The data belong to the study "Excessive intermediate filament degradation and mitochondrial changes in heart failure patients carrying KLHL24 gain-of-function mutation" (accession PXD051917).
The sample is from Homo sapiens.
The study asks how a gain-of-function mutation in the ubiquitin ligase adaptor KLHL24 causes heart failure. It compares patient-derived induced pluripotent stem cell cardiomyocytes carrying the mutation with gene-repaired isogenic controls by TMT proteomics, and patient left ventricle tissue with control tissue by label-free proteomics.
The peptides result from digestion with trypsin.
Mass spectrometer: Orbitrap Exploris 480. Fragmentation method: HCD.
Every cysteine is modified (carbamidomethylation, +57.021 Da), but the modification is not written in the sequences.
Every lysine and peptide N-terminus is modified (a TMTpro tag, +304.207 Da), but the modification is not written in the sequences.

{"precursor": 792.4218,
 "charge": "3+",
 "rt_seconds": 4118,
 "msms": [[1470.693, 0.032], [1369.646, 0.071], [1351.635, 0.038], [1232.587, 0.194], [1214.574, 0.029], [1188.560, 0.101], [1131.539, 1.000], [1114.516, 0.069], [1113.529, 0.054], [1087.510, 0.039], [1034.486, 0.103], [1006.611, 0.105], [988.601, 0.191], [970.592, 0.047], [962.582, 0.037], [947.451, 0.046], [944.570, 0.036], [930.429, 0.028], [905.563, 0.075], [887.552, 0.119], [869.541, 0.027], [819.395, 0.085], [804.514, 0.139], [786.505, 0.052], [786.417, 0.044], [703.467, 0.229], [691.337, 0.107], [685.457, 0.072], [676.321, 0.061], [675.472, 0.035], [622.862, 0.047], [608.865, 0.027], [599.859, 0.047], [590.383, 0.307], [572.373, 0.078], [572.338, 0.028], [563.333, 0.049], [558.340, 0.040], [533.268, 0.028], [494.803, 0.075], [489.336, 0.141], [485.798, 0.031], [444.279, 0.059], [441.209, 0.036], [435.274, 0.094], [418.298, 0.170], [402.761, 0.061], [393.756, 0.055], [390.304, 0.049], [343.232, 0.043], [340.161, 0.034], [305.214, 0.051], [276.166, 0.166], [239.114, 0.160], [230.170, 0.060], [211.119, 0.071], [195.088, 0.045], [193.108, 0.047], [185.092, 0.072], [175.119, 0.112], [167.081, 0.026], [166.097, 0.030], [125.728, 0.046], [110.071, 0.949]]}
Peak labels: 175.119 -> y1+, 276.166 -> y2+, 533.268 -> y4+, 691.337 -> y6+, 819.395 -> y7+, 947.451 -> y8+, 1034.486 -> y9+, 1131.539 -> y10+, 1232.587 -> y11+, 1369.646 -> y12+, 1470.693 -> y13+, 418.298 -> b1+, 489.336 -> b2+, 590.383 -> b3+, 703.467 -> b4+, 804.514 -> b5+, 905.563 -> b6+, 1006.611 -> b7+, 572.338 -> b8++, 622.862 -> b9++, 930.429 -> y8-NH3+, 1113.529 -> y10-H2O+, 1114.516 -> y10-NH3+, 1214.574 -> y11-H2O+, 1351.635 -> y12-H2O+, 676.321 -> y12-H2O++, 572.373 -> b3-H2O+, 685.457 -> b4-H2O+, 786.505 -> b5-H2O+, 887.552 -> b6-H2O+, 988.601 -> b7-H2O+, 563.333 -> b8-H2O++, 390.304 -> a1+, 675.472 -> a4+, 786.417 -> parent-H2O+++, 167.081 -> internal PS-H2O, 185.092 -> internal PS, 211.119 -> internal TH-CO, 239.114 -> internal TH, 340.161 -> internal TTH, 441.209 -> internal TTTH, 110.071 -> immonium H, 305.214 -> intact tag
ID: IATITTTHTPSQQGTQETR
How sure: confident
Chemical formula: C93[13C]7H168N28[15N]2O36
Calculated monoisotopic mass: 2374.2413 Da
Intensity explained: 84%
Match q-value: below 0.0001
Protein's organism: Homo sapiens
Neutral mass: 2374.244 Da